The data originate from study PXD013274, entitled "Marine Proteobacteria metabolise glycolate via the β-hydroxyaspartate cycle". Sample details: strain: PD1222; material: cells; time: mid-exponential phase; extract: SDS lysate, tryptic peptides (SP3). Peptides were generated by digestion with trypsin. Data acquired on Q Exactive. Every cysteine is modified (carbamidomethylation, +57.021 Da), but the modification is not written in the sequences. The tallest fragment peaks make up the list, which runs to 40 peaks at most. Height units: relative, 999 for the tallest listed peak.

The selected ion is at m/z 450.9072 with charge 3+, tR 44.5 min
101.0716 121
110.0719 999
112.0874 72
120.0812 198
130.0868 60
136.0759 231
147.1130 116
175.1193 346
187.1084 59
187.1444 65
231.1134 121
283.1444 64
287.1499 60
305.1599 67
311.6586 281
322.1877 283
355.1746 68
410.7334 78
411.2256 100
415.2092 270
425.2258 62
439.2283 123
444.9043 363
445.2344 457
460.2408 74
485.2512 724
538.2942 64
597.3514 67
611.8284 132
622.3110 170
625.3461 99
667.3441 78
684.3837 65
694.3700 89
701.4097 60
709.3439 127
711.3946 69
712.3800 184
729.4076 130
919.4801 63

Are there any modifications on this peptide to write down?
No, none to report.

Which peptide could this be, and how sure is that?
QFRPLSHYFR
Estimated confidence: 0.99

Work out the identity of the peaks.
  110.0719 immonium H
  485.2512 y3
  445.2344 precursor-17^3
  444.9043 precursor-18^3
  175.1193 y1
  322.1877 y2
  311.6586 y4^2
  415.2092 b3-17
  136.0759 immonium Y
  120.0812 immonium F
  712.3800 b6-17
  622.3110 y4
  611.8284 y9^2
  729.4076 b6
  709.3439 y5
  101.0716 a1
  625.3461 b5-17
  460.2408 y7^2
  112.0874 immonium R-17
  711.3946 b6-18
  355.1746 y5^2
  305.1599 y2-17
  538.2942 y8^2
  919.4801 y7
  425.2258 b7-17^2
  701.4097 a6

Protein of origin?
Glutamate synthase [NADPH] large chain (Pden_0488, A1AZA6), residues 524 to 533.

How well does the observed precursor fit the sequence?
The mass error is +0.4 ppm, as the calculated m/z is 450.9070.

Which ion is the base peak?
m/z: 110.0719 | Ion: immonium H | Description: the immonium ion of histidine